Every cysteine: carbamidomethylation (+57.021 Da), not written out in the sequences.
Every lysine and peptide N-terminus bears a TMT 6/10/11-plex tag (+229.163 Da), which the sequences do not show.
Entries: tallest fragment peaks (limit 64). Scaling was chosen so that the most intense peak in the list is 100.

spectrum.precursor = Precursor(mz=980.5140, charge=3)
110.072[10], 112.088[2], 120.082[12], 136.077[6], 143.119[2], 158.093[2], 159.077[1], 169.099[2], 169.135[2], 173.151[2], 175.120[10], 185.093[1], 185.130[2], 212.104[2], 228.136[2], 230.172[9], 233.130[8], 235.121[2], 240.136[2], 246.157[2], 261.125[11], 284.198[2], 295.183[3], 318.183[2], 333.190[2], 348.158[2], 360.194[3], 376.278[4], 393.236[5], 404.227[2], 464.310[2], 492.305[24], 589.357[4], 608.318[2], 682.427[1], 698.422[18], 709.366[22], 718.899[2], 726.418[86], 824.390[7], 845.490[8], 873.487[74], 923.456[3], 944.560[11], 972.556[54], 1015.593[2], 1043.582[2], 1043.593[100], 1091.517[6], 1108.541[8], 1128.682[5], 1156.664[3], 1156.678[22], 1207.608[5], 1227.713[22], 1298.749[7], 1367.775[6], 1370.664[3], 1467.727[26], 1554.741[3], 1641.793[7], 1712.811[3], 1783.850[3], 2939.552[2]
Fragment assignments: y1 +R at 175.120 | y2 +A at 246.157 | y3 +S at 333.190 | y4 +A at 404.227 | y6 +GF at 608.318 | y7 +T at 709.366 | y8 +D at 824.390 | y9 +V at 923.456 | y11 +QG at 1108.541 | y12 +V at 1207.608 | y13 +Y at 1370.664 | y14 +P at 1467.727 | y16 +SS at 1641.793 | y18 +AA at 1783.850 | b1 +Y at 393.236 | b2 +V at 492.305 | b3 +P at 589.357 | b4 +H at 726.418 | b5 +F at 873.487 | b6 +V at 972.556 | b7 +A at 1043.582 | b8 +L at 1156.678 | b9 +A at 1227.713 | b10 +A at 1298.749 | y1-NH3 at 158.093 | y11-NH3 at 1091.517 | b11-H2O at 1367.775 | a2 at 464.310 | a4 at 698.422 | a5 at 845.490 | a6 at 944.560 | a7 at 1015.593 | a8 at 1128.682 | prec at 2939.552 | int. AS at 159.077 | int. SP at 185.093 | int. AL at 185.130 | int. VQ at 228.136 | int. PY-CO at 233.130 | int. PH at 235.121 | int. PY at 261.125 | int. VAL at 284.198 | int. FVA at 318.183 | int. SPY at 348.158 | int. PYV at 360.194 | Imm-H at 110.072 | Imm-R-NH3 at 112.088 | Imm-F at 120.082 | Imm-Y at 136.077 | intact tag at 230.172
Putative peptide: YVPHFVALAASSPYVQGVDTGFASAR 99%
Calculated mass: 2938.5180 Da
Backbone bonds with an ion: 22 of 25
From protein: Putative glutamate--cysteine ligase 2 (H16_A3627, Q0K5N7)
Protein positions: 157-182
Organism: Cupriavidus necator
Precursor neutral mass: 2938.520 Da

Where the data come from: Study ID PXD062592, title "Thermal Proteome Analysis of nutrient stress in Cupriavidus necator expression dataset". The sample under study is from Cupriavidus necator H16. Sample conditions: strain: H16; material: cells. Proteins were proteolysed with trypsin. Instrument = Q Exactive. Fragment peaks have been charge-reduced to 1+ wherever their charge could be determined.